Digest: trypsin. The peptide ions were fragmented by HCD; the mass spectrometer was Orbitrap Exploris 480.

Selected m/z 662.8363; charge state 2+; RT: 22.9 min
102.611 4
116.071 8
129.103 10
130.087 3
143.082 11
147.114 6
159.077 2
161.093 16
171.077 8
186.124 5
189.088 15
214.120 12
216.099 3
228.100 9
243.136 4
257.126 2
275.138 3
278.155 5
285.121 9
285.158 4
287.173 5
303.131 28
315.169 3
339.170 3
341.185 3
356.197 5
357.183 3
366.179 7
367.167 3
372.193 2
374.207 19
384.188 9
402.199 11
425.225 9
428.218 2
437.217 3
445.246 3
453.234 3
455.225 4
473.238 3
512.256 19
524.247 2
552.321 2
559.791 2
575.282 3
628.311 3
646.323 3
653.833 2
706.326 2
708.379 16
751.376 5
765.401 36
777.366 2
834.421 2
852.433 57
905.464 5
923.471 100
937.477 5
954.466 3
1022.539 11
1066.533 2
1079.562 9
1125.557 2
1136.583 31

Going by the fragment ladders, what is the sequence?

With a charge of 2+, the precursor at m/z 662.8363 amounts to 1323.658 Da as a neutral molecule.

The y series goes from the C-terminus, and its starting value is water plus a proton (19.018):
y1 147.114: +128.096 = K
y2 278.155: +131.041 = M
y3 425.225: +147.070 = F
y4 512.256: +87.031 = S
y6 708.379: +196.123 = a gap (could be P + V, in either order)
y7 765.401: +57.022 = G
y8 852.433: +87.032 = S
y9 923.471: +71.038 = A
y10 1022.539: +99.068 = V
y11 1079.562: +57.023 = G
y12 1136.583: +57.021 = G
End of the y ladder to MH+: 188.08 = a gap (could be S + T, in either order)

Beginning at a proton (1.007), read the b ions from the N-terminus:
b2 189.088: +188.081 = a gap (could be G + M, or S + T, in either order)
b(n) 303.131: +114.043 = possibly N, or G + G
b(n) 402.199: +99.068 = V
b(n) 473.238: +71.039 = A

These singly charged ions give only part of the sequence: (188.081 Da)GGVASG(196.123 Da)SFMK.

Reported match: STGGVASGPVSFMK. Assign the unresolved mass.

ST weighs 188.080, for the gap of 188.081.
PV weighs 196.121, for the gap of 196.123.
The peptide's calculated mass is 1323.649 Da.

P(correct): 0.99
Assigned peaks: 129.103 y(1)-H2O | 130.087 y(1)-NH3 | 147.114 y(1) | 159.077 internal TG | 161.093 a(2) | 171.077 b(2)-H2O | 189.088 b(2) | 214.120 internal GGV | 216.099 internal TGG | 228.100 b(3)-H2O | 275.138 a(4) | 278.155 y(2) | 285.121 b(4)-H2O | 285.158 internal GGVA | 303.131 b(4) | 315.169 internal TGGV | 341.185 internal SGPV | 374.207 a(5) | 384.188 b(5)-H2O | 402.199 b(5) | 425.225 y(3) | 445.246 a(6) | 453.234 y(9)-H2O++ | 455.225 b(6)-H2O | 473.238 b(6) | 512.256 y(4) | 559.791 y(12)-H2O++ | 653.833 parent-H2O++ | 708.379 y(6) | 765.401 y(7) | 834.421 y(8)-H2O | 852.433 y(8) | 905.464 y(9)-H2O | 923.471 y(9) | 1022.539 y(10) | 1079.562 y(11) | 1136.583 y(12)